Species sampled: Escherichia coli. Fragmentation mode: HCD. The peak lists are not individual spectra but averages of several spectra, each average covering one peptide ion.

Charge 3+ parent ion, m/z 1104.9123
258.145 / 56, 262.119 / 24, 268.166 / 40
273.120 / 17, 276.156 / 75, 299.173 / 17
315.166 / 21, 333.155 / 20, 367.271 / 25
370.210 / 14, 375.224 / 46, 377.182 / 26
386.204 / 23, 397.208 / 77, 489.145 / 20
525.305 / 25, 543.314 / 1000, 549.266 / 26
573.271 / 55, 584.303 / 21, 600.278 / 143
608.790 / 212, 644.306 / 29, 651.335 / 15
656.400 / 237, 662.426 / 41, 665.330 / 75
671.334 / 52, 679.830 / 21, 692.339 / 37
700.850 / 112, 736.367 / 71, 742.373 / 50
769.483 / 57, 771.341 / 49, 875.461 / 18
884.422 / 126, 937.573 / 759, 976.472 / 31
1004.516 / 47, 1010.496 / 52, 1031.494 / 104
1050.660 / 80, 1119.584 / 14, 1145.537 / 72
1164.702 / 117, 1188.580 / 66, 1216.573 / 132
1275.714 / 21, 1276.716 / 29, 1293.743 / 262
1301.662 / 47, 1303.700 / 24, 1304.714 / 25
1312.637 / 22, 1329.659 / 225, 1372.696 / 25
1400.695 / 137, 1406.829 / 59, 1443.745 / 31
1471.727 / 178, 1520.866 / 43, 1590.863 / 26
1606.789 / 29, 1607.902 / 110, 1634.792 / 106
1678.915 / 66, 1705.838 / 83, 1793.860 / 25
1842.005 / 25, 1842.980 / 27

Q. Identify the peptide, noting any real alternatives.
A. NGDQREALFNAIAAYASNIENLPALLPAVEK [99%]

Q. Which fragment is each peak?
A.
258.145: y2-H2O
262.119: internal FN
268.166: internal PAV
273.120: internal ASN
276.156: y2
299.173: internal NAI
315.166: internal SNI
333.155: internal FNA
370.210: internal NAIA
375.224: y3
377.182: internal AAYA
386.204: internal ASNI
397.208: internal PAVE
525.305: y5-H2O
543.314: y5
573.271: b10²⁺
600.278: b11-NH3²⁺
608.790: b11²⁺
656.400: y6
665.330: b12²⁺
692.339: b13-NH3²⁺
700.850: b13²⁺
736.367: b14²⁺
769.483: y7
771.341: b7
884.422: b8
937.573: y9
1010.496: b19²⁺
1031.494: b9
1050.660: y10
1145.537: b10
1164.702: y11
1188.580: b22²⁺
1216.573: b11
1276.716: y12-NH3
1293.743: y12
1301.662: a12
1312.637: b12-NH3
1329.659: b12
1372.696: a13
1400.695: b13
1406.829: y13
1443.745: a14
1471.727: b14
1520.866: y14
1590.863: y15-NH3
1606.789: a15
1607.902: y15
1634.792: b15
1705.838: b16
1842.005: y17
1842.980: y17+i

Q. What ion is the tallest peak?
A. m/z 543.314, ion y5, the last 5 residues (PAVEK), charge 1+.

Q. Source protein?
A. Flavohemoprotein (hmp, P24232), residues 50 to 80.